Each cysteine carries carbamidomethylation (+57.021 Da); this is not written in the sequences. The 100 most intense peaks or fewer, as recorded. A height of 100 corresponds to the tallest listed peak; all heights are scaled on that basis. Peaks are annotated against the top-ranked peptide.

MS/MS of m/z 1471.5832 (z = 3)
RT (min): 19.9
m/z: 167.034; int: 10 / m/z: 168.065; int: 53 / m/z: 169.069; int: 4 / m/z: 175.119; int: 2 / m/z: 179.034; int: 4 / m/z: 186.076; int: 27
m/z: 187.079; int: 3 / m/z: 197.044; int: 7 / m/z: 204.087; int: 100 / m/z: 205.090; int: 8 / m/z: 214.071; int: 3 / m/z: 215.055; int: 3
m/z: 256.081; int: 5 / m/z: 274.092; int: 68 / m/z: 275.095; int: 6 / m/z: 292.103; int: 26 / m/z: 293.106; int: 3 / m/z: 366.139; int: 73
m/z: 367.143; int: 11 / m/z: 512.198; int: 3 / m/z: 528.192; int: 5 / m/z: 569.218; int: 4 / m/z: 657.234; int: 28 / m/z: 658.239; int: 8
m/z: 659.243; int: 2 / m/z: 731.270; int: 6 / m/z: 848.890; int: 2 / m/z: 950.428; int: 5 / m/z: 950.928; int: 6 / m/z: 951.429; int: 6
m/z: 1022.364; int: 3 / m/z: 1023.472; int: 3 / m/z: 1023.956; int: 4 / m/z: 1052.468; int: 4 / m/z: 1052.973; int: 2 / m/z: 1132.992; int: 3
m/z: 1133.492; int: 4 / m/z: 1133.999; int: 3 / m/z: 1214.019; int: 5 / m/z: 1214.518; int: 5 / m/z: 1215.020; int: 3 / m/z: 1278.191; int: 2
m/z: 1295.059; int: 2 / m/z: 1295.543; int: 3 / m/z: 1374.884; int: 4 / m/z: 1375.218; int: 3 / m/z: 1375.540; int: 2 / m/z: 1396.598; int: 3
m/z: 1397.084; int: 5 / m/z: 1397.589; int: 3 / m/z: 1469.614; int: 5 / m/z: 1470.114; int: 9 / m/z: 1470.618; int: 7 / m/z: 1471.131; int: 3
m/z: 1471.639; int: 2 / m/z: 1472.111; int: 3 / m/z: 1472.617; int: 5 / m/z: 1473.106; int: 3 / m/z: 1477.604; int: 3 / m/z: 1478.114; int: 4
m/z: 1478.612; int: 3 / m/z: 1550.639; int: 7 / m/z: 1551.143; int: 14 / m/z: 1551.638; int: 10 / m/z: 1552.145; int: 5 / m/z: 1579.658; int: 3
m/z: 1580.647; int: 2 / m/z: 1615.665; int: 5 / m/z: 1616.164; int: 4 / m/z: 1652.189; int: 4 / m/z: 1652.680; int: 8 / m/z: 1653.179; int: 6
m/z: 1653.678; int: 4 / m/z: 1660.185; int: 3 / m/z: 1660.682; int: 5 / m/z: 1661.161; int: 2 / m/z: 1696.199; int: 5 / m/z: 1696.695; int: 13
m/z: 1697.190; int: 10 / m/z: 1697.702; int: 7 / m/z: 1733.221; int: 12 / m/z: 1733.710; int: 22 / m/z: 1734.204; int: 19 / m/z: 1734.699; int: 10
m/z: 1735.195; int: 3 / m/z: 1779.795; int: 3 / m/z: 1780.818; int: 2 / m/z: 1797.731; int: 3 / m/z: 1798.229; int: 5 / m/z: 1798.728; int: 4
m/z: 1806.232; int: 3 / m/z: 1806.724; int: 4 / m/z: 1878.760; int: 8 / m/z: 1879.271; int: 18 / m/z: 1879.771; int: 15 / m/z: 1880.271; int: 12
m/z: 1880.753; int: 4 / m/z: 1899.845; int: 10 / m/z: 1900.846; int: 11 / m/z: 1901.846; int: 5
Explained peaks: 204.087 = HexNAc oxonium; 366.139 = HexHexNAc oxonium; 274.092 = NeuAc-H2O oxonium; 168.065 = HexNAc-2H2O oxonium; 657.234 = HexHexNAcNeuAc oxonium; 186.076 = HexNAc-H2O oxonium; 292.103 = NeuAc oxonium; 367.143 = HexHexNAc oxonium isotope; 1900.846 = Y1+ isotope; 1899.845 = Y1+; 658.239 = HexHexNAcNeuAc oxonium isotope; 205.090 = HexNAc oxonium isotope; 950.928 = Y1++ isotope; 275.095 = NeuAc-H2O oxonium isotope; 951.429 = Y1++ 2nd isotope; 1214.518 = Y4++ isotope; 528.192 = Hex2HexNAc oxonium; 1901.846 = Y1+ 2nd isotope; 950.428 = Y1++; 1214.019 = Y4++; 169.069 = HexNAc-2H2O oxonium isotope; 1133.492 = Y3++ isotope; 1215.020 = Y4++ 2nd isotope; 293.106 = NeuAc oxonium isotope; 1133.999 = Y3++ 2nd isotope; 187.079 = HexNAc-H2O oxonium isotope; 512.198 = HexHexNAcFuc oxonium; 1132.992 = Y3++; 659.243 = HexHexNAcNeuAc oxonium 2nd isotope; 175.119 = y1+; 848.890 = Y0++
Putative peptide: GYYN[Glycan:HexNAc5Hex6Fuc1NeuAc2]QSEGGSHTIQR
ID confidence: 90%
Other candidates: none close
Modified residues: an N-glycan of composition HexNAc5Hex6Fuc1NeuAc2 on N4
Theoretical neutral mass: 4411.7227 Da
Matched intensity: 56%
Bonds covered: 1 of 14
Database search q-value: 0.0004
Residues whose order the peaks leave open: G1-Q14

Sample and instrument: The protein sample was treated with trypsin for digestion. Acquired with HCD fragmentation.